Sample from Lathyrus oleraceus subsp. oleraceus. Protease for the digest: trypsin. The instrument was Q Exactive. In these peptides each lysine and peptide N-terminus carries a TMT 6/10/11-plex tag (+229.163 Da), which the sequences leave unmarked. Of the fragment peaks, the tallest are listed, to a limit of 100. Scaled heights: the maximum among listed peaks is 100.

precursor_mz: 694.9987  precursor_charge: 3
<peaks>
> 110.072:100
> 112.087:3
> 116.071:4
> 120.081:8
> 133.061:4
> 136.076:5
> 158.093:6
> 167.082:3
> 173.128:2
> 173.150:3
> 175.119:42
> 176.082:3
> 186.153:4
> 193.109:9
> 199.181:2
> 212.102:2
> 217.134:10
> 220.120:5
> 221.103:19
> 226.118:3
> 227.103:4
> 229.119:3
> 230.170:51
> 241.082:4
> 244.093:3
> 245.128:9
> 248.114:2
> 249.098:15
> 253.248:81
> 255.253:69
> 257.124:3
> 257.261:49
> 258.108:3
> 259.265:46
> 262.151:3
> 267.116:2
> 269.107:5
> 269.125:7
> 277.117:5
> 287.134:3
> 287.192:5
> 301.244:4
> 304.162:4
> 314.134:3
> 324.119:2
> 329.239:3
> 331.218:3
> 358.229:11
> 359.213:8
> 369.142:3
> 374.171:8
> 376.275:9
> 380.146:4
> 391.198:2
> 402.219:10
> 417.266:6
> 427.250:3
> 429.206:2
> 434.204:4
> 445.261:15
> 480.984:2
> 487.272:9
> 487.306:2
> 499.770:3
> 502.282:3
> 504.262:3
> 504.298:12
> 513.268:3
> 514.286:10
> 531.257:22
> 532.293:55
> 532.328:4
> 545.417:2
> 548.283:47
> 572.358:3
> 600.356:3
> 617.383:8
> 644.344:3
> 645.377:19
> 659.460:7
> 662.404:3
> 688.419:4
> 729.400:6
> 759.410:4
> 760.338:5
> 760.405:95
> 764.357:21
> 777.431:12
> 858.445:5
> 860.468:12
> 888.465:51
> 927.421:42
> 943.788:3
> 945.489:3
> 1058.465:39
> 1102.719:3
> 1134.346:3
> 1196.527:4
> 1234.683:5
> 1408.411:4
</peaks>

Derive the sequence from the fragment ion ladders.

The neutral mass is 2081.974 Da for the 3+ precursor at m/z 694.9987.

y series, C-terminal end first, starting from the mass of water plus a proton (19.018):
y1 175.119: +156.101 = R
y2 304.162: +129.043 = E
y4 548.283: +244.121 = perhaps F + P, or L/I + M (order unknown)
y6 764.357: +216.074 = perhaps C + L/I, or D + T, or E + S (order unknown)
y7 927.421: +163.064 = Y
y8 1058.465: +131.044 = M
Last y ion to MH+: 1024.52 = a gap that this step does not resolve

Beginning at a proton (1.007), read the b ions from the N-terminus:
b1 287.192: +286.185 = G with the terminal +229.16
b2 358.229: +71.037 = A
b3 445.261: +87.032 = S
b4 532.293: +87.032 = S
b5 645.377: +113.084 = L/I
b6 760.405: +115.028 = D
b7 888.465: +128.060 = Q

Given the precursor mass, the b ion at 888.465 and the y ion at 1058.465 break bonds that are 137.06 apart: H

Reading, N- to C-terminus: GASSLDQHMY[216.074][244.121]ER (unresolved stretches are given as masses). Any L could be I.

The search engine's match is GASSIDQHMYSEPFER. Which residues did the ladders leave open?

The gap of 216.074 is SE, calculated 216.075.
The gap of 244.121 is PF, calculated 244.121.
Total: 2081.968 Da calculated, 2081.974 Da from the precursor.

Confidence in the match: firm, 99%
Fragment assignments:
110.07 → imm(H)
760.41 → b6+
532.29 → b4+
230.17 → intact tag
888.47 → b7+
548.28 → y4+
927.42 → y7+
175.12 → y1+
1058.47 → y8+
531.26 → y4-NH3+
764.36 → y6+
645.38 → b5+
445.26 → b3+
504.30 → a4+
860.47 → a7+
358.23 → b2+
217.13 → int(PF-CO)
514.29 → b4-H2O+
245.13 → int(PF)
617.38 → a5+
374.17 → y6-NH3++
120.08 → imm(F)
158.09 → y1-NH3+
417.27 → a3+
269.11 → int(HM)
287.19 → b1+
136.08 → imm(Y)
277.12 → int(FE)
434.20 → y3-NH3+
227.10 → int(EP)
304.16 → y2+
380.15 → int(YSE)
427.25 → b3-H2O+
513.27 → b8++
226.12 → y3++
244.09 → int(DQ)
229.12 → int(ID)
287.13 → y2-NH3+
504.26 → b8-H2O++
112.09 → imm(R-NH3)
314.13 → int(SEP)